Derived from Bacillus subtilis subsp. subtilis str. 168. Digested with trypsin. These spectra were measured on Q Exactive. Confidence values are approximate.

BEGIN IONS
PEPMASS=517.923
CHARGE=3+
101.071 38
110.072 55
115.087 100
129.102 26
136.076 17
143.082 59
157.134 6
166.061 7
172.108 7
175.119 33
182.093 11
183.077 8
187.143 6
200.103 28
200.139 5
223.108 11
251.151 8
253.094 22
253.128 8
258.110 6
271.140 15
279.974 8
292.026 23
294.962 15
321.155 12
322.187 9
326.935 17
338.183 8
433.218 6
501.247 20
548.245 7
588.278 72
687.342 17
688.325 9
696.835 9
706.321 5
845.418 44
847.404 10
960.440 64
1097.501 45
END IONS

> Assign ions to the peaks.
115.087 a2, 588.278 y4, 960.440 y8, 143.082 b2, 110.072 imm. H, 1097.501 y9, 845.418 y7, 101.071 imm. Q, 175.119 y1, 200.103 int(AQ), 253.094 int(HD), 501.247 y3, 687.342 y5, 136.076 imm. Y, 271.140 b3, 321.155 y2-NH3, 847.404 b9-H2O, 322.187 int(AIH), 696.835 y12-NH3^2, 253.128 b3-H2O, 251.151 int(IH), 338.183 y2, 172.108 int(AQ-CO)

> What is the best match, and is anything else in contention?
1. AAQAIHDGTVSYYR, probability 99%